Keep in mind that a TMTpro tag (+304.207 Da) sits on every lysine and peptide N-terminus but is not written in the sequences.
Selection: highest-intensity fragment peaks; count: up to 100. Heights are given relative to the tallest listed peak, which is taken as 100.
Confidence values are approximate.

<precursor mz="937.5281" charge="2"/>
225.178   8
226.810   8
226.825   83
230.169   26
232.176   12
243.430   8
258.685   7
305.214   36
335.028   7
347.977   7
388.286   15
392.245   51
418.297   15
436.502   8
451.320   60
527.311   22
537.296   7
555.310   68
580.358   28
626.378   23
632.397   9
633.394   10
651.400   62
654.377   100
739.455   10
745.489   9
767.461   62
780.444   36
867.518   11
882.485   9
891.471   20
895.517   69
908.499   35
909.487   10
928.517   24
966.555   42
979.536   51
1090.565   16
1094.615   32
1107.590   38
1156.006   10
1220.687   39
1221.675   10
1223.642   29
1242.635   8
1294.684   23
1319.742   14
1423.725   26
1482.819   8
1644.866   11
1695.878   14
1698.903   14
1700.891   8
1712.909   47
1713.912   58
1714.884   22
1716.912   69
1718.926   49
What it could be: {"SYVLQAQEAEK": 0.99}
PTMs: only the fixed ones
Formula: C71[13C]14H138N16[15N]4O26
Bonds covered: 10 of 10
Protein match: RNA polymerase sigma factor SigA (rpoD, Q6MR57)
Location: 328-338
Neutral mass: 1873.042 Da
Ions assigned:
451.320 y1
580.358 y2
651.400 y3
780.444 y4
908.499 y5
979.536 y6
1107.590 y7
1220.687 y8
1319.742 y9
1482.819 y10
392.245 b1
555.310 b2
654.377 b3
767.461 b4
895.517 b5
966.555 b6
1094.615 b7
1223.642 b8
1294.684 b9
1423.725 b10
633.394 y3-H2O
891.471 y5-NH3
1090.565 y7-NH3
537.296 b2-H2O
527.311 a2
626.378 a3
867.518 a5
928.517 parent-H2O^2
305.214 intact tag

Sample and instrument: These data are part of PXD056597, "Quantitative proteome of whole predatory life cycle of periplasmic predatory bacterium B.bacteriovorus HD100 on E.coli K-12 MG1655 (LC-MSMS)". The sample was prepared from Bdellovibrio bacteriovorus HD100. Recorded for this sample: strain: HD100 and K-12 MG1655; material: cell pellet; genotype: wild type; medium: Ca/HEPES buffer. Protein cleavage by trypsin. These spectra were measured on Orbitrap Fusion Lumos.